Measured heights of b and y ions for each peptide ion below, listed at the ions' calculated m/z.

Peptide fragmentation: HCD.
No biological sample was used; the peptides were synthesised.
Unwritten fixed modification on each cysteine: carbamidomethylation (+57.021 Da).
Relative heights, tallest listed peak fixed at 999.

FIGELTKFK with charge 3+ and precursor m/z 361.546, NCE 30
ion 147.113: 305 (y1)
ion 211.642: 4 (y3 2+)
ion 261.160: 148 (b2)
ion 262.166: 70 (y4 2+)
ion 294.181: 899 (y2)
ion 318.181: 69 (b3)
ion 318.708: 331 (y5 2+)
ion 383.229: 45 (y6 2+)
ion 395.229: 44 (b7 2+)
ion 411.740: 503 (y7 2+)
ion 422.276: 445 (y3)
ion 447.224: 32 (b4)
ion 468.282: 117 (y8 2+)
ion 523.324: 999 (y4)
ion 636.408: 898 (y5)
ion 765.451: 114 (y6)
ion 789.451: 5 (b7)
ion 822.472: 671 (y7)

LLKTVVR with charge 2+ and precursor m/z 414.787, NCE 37
ion 175.119: 333 (y1)
ion 227.175: 38 (b2)
ion 274.187: 66 (y2)
ion 301.703: 87 (y5 2+)
ion 358.245: 28 (y6 2+)
ion 373.256: 188 (y3)
ion 474.303: 999 (y4)
ion 555.386: 1 (b5)
ion 602.398: 832 (y5)
ion 715.482: 191 (y6)

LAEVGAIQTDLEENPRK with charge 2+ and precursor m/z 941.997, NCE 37
ion 147.113: 12 (y1)
ion 185.128: 999 (b2)
ion 303.214: 19 (y2)
ion 314.171: 752 (b3)
ion 400.267: 335 (y3)
ion 413.239: 56 (b4)
ion 470.261: 108 (b5)
ion 514.310: 321 (y4)
ion 541.298: 166 (b6)
ion 615.310: 33 (y10 2+)
ion 643.352: 262 (y5)
ion 671.852: 21 (y11 2+)
ion 735.881: 13 (y13 2+)
ion 772.395: 170 (y6)
ion 785.415: 18 (y14 2+)
ion 885.479: 518 (y7)
ion 1000.506: 232 (y8)
ion 1101.553: 531 (y9)
ion 1229.612: 539 (y10)
ion 1342.696: 390 (y11)
ion 1413.733: 128 (y12)
ion 1470.755: 407 (y13)
ion 1569.823: 71 (y14)
ion 1698.866: 11 (y15)

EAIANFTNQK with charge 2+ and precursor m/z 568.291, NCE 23
ion 147.113: 177 (y1)
ion 201.087: 381 (b2)
ion 275.171: 58 (y2)
ion 314.171: 276 (b3)
ion 385.208: 84 (b4)
ion 389.214: 139 (y3)
ion 411.709: 83 (y7 2+)
ion 468.251: 260 (y8 2+)
ion 490.262: 295 (y4)
ion 503.769: 53 (y9 2+)
ion 637.330: 511 (y5)
ion 751.373: 685 (y6)
ion 822.410: 999 (y7)
ion 935.495: 257 (y8)